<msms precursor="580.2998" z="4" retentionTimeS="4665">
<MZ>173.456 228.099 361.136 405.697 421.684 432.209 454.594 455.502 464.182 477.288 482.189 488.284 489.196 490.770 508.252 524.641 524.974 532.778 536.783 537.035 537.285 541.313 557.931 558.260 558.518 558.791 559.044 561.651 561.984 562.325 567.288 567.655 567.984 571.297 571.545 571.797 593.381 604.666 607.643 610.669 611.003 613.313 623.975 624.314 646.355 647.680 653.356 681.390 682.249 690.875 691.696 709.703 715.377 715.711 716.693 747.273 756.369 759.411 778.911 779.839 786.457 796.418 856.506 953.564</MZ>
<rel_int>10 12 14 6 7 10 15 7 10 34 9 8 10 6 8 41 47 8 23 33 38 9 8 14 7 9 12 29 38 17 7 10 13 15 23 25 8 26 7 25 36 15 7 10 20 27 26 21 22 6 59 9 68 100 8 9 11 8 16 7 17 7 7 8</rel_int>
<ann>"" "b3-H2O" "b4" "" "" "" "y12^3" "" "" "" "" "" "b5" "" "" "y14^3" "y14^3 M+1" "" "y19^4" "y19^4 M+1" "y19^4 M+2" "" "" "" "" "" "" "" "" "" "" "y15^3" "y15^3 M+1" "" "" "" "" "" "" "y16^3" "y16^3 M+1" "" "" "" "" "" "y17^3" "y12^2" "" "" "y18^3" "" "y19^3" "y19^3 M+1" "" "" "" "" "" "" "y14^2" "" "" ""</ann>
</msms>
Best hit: SSADQEEPLPHELRPSAVLSR
Conf.: 90%
Runners-up: none
Modified residues: none; Calculated mass: 2317.1662 Da; Mass error: +1.7 ppm; Intensity explained: 52%; Cleavages seen: 7 of 20; Protein match: Germinal-center associated nuclear protein (Mcm3ap, Q9WUU9); Protein positions: 672-692; Species: Mus musculus

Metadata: The analysed material came from Mus musculus. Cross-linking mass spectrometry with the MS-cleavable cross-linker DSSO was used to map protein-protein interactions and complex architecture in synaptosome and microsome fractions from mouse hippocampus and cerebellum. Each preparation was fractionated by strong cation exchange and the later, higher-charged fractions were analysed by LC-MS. The sample: run type: fraction series; strain: C57BL/6; material: cerebellum; extract: synaptosome fraction; treatment: DSSO cross-linking; fraction: SCX fraction 17. For digestion, trypsin was used. Fragmentation: CID; instrument: LTQ Orbitrap Elite.